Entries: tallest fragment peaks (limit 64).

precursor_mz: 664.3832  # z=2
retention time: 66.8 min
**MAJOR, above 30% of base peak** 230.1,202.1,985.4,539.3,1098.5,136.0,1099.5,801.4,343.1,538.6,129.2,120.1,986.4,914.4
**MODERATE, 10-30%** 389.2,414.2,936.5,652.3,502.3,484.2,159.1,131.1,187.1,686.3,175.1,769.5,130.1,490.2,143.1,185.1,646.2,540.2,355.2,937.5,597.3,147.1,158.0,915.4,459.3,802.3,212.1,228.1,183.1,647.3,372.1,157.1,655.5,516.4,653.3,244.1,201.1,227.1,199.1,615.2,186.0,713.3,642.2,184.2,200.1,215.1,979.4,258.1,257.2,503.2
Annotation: 147.1 = y1 +K, 389.2 = y3 +NQ, 502.3 = y4 +I, 686.3 = y6 +AI, 801.4 = y7 +D, 914.4 = y8 +I, 985.4 = y9 +A, 1098.5 = y10 +I, 159.1 = b1 +(cam)-T, 230.1 = b2 +A, 343.1 = b3 +I, 414.2 = b4 +A, 642.2 = b6 +ID, 713.3 = b7 +A, 129.2 = y1-H2O, 257.2 = y2-H2O, 258.1 = y2-NH3, 372.1 = y3-NH3, 597.3 = y5-H2O, 212.1 = b2-H2O, 131.1 = a1, 202.1 = a2, 484.2 = y4-H2O or y9-H2O^2, 655.5 = prec-H2O^2, 802.3 = y7 13C, 915.4 = y8 13C, 986.4 = y9 13C, 1099.5 = y10 13C
Putative peptide: (cam)-TAIAIDAIINQK
ID confidence: highly likely
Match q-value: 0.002; From protein: ATP synthase subunit alpha (A0A913X1G2); Protein positions: 221-232; Species: Exaiptasia diaphana; Measured neutral mass: 1326.752 Da; Stretches of unproven order: N10-Q11

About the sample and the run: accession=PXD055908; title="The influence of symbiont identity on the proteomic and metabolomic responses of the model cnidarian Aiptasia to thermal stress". Species sampled: Exaiptasia diaphana. Recorded for this sample: material: host tissue fraction (symbionts removed). Enzyme used for proteolysis: trypsin. Tandem mass spectra were obtained on Orbitrap Fusion Lumos by means of HCD fragmentation. The fragment scans are low resolution (about ±0.5 m/z).